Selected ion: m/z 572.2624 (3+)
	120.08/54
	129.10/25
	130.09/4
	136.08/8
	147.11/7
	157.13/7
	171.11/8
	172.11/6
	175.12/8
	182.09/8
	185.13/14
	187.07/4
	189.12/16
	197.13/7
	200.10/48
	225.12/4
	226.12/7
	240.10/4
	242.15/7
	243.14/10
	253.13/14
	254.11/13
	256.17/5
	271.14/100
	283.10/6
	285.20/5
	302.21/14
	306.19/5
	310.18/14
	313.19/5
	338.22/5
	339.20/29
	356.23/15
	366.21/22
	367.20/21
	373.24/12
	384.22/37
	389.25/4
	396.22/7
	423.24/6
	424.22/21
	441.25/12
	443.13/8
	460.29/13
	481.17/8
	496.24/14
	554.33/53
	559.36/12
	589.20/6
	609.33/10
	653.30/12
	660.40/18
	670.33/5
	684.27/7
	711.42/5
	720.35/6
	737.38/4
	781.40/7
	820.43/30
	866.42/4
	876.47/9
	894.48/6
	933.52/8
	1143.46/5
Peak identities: 147.11 = y1; 310.18 = y2; 496.24 = y4; 609.33 = y5; 737.38 = y6; 866.42 = y7; 589.20 = b4; 129.10 = y1-H2O; 130.09 = y1-NH3; 720.35 = y6-NH3; 283.10 = b2-NH3; 443.13 = b3-NH3; 684.27 = b5-H2O; 120.08 = Imm-F; 136.08 = Imm-Y
Assignment: [+57.0215]-QNC[+57.0215]ELFEQLGEYK
How sure: leaning
Neutral mass: 1713.765 Da

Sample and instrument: The biological source of the sample is Homo sapiens. The sample: material: cerebrospinal fluid. The digest was prepared with trypsin. Recorded on Q Exactive. Peaks come from MaxQuant's processed lists, in which most multiply charged fragments are given as 1+.